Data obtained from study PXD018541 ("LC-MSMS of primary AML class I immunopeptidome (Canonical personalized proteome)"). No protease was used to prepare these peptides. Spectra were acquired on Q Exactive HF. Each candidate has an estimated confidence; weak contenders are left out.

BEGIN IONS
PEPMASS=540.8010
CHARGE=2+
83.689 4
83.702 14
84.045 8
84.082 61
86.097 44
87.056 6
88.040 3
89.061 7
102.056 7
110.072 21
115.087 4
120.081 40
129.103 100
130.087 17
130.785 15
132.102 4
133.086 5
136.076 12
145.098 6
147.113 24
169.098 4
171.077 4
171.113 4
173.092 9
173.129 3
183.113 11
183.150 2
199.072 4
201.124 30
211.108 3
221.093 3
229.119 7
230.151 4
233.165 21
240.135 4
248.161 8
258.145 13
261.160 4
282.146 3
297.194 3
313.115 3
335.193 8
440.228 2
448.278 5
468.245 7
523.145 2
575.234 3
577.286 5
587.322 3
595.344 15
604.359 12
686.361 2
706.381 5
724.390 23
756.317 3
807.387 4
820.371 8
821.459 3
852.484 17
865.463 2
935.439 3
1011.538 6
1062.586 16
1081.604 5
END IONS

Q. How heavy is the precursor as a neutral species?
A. The calculation (m/z − 1.00728) × 2 returns 1079.587 Da.

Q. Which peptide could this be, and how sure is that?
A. EVKEFLSTK (almost certain, 99%)

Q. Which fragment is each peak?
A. 84.045 (imm(E-H2O)), 84.082 (imm(K-NH3)), 86.097 (imm(L/I)), 102.056 (a1), 120.081 (imm(F)), 129.103 (y1-H2O), 130.087 (y1-NH3), 147.113 (y1), 201.124 (a2), 211.108 (b2-H2O), 229.119 (b2), 230.151 (y2-H2O), 248.161 (y2), 335.193 (y3), 448.278 (y4), 468.245 (b4-H2O), 595.344 (y5), 706.381 (y6-H2O), 724.390 (y6), 852.484 (y7)

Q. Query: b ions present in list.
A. b2.